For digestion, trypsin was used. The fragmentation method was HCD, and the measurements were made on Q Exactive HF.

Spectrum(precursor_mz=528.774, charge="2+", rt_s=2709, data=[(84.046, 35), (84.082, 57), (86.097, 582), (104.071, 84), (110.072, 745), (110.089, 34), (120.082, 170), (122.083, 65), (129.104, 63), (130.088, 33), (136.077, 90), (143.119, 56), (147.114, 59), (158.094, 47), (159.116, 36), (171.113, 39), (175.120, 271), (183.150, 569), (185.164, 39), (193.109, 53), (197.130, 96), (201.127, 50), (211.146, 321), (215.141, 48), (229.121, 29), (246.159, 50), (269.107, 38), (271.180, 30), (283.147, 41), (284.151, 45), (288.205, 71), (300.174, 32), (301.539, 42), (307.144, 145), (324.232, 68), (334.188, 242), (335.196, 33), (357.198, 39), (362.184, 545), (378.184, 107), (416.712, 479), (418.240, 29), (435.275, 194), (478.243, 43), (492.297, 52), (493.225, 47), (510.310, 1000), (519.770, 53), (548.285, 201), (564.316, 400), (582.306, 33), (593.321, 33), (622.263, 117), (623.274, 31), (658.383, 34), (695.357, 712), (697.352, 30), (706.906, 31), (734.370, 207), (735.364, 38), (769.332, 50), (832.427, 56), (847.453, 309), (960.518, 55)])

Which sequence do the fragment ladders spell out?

With m/z 528.774 and charge 2+, the precursor has a neutral mass of 1055.533 Da.

y fragments, read from the C-terminus, starting with one water and one proton (19.018):
y1 175.120: +156.102 = R
y2 288.205: +113.085 = L/I
y3 435.275: +147.070 = F
y4 564.316: +129.041 = E
y5 695.357: +131.041 = M
y6 832.427: +137.070 = H
What remains between the final y ion and the whole peptide (MH+)? 224.11 = a gap, not read here

b series, reading in from the N-terminus, initial value a proton (1.007):
b? 362.184: +361.177 = a gap, not read here
b? 493.225: +131.041 = M
b? 622.263: +129.038 = E
b? 769.332: +147.069 = F
MH+ less water exceeds the last b ion by 269.20, corresponding to a gap, perhaps L/I + R

Putting the steps together: (224.11 Da)HMEFLR. This is not a full sequence. L = Leu or Ile.

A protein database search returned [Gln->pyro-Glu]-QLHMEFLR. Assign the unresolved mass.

[Gln->pyro-Glu]-QL accounts for the 224.11 gap (calc. 224.116).
Calculated mass 1055.522 Da; observed 1055.533 Da.

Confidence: 99%
Identified fragments: 84.046 a(1)+, 86.097 Imm-L/I, 110.072 Imm-H, 120.082 Imm-F, 158.094 y(1)-NH3+, 175.120 y(1)+, 197.130 a(2)+, 269.107 int(HM), 271.180 y(2)-NH3+, 288.205 y(2)+, 334.188 a(3)+, 362.184 b(3)+, 416.712 y(6)++, 418.240 y(3)-NH3+, 435.275 y(3)+, 493.225 b(4)+, 519.770 parent-H2O++, 564.316 y(4)+, 622.263 b(5)+, 695.357 y(5)+, 769.332 b(6)+, 832.427 y(6)+